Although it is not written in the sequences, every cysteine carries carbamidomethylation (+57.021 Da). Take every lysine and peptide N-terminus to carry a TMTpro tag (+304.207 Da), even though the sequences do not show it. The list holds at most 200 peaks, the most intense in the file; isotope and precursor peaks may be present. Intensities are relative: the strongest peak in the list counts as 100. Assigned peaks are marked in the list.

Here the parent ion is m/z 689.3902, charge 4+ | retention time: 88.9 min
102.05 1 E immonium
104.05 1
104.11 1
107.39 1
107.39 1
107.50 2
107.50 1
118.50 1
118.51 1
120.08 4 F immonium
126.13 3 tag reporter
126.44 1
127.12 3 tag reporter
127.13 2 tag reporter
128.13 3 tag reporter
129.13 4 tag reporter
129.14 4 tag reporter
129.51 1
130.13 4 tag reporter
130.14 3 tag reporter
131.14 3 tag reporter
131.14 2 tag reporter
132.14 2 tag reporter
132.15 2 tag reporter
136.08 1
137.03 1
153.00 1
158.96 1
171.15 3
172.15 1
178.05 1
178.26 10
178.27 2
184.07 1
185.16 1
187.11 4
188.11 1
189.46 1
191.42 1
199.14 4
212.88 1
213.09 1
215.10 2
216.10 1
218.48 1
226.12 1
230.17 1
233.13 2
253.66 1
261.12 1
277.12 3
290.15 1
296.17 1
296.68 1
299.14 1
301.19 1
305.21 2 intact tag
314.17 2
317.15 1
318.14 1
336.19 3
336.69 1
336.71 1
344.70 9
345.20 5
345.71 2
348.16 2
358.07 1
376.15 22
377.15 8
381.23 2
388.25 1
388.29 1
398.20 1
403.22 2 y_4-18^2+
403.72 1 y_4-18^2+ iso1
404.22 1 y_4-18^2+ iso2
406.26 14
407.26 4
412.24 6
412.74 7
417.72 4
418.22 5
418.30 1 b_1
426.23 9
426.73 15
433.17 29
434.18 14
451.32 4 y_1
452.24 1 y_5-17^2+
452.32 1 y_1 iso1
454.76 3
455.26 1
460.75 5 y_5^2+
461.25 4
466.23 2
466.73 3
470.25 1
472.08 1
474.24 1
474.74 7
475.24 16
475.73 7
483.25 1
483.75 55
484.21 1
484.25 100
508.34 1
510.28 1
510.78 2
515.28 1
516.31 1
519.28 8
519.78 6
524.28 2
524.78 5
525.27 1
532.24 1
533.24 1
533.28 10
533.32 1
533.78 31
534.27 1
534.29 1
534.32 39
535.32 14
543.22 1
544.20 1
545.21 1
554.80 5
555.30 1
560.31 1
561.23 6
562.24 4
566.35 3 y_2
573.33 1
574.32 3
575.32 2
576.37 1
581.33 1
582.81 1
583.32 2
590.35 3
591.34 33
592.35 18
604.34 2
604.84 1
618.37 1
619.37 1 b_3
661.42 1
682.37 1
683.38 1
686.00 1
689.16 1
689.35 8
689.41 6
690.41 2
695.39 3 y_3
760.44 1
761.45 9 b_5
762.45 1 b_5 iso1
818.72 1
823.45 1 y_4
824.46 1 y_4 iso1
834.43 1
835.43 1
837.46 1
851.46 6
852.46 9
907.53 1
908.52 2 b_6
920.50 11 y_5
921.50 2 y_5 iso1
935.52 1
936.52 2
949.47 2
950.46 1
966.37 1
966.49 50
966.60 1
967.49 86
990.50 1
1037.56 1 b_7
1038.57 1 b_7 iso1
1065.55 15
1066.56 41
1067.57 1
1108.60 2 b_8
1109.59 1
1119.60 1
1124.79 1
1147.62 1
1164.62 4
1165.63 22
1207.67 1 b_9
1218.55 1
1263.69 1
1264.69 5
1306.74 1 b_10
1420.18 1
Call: INSAAFEAVVVTNTIPQEDK
ID confidence: good, 90%
Monoisotopic mass: 2753.5097 Da | Precursor mass error: +8.0 ppm | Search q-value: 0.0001 | Protein's organism: Mus musculus

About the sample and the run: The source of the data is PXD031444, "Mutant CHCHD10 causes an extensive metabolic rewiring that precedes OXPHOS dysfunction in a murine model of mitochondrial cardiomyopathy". Source organism: Mus musculus. Conditions of this sample: material: heart. Protein cleavage by trypsin. Instrument: Orbitrap Fusion Lumos, HCD.